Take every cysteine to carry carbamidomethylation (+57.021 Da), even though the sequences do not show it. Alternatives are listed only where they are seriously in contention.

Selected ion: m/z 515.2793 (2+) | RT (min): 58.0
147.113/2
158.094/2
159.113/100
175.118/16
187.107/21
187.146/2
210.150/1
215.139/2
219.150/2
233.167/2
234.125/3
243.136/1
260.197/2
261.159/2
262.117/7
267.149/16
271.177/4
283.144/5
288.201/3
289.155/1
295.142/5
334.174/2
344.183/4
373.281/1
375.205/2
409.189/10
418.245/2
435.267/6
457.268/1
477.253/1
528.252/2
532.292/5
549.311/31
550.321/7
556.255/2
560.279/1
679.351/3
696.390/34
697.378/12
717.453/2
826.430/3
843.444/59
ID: SVFFNFIR (prob. 0.99)
Modifications: none
Formula: C51H72N12O11
Calculated monoisotopic mass: 1028.5444 Da
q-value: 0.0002
Precursor neutral mass: 1028.544 Da
Ion assignments: y1 = 175.118 | y2 = 288.201 | y3 = 435.267 | y4 = 549.311 | y6 = 843.444 | b2 = 187.107 | b3 = 334.174 | y1-17 = 158.094 | y2-17 = 271.177 | y3-17 = 418.245 | y5-17 = 679.351 | a2 = 159.113 | int FI = 261.159 | int FN = 262.117 | int FF-28 = 267.149 | int FF = 295.142 | int FFNF = 556.255

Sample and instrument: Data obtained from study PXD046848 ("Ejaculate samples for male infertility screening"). The sample was taken from Homo sapiens. Experimental condition: material: whole ejaculate; clinical group: healthy normozoospermic fertile. Digestion of the proteins employed trypsin. The measurements were made on Q Exactive HF.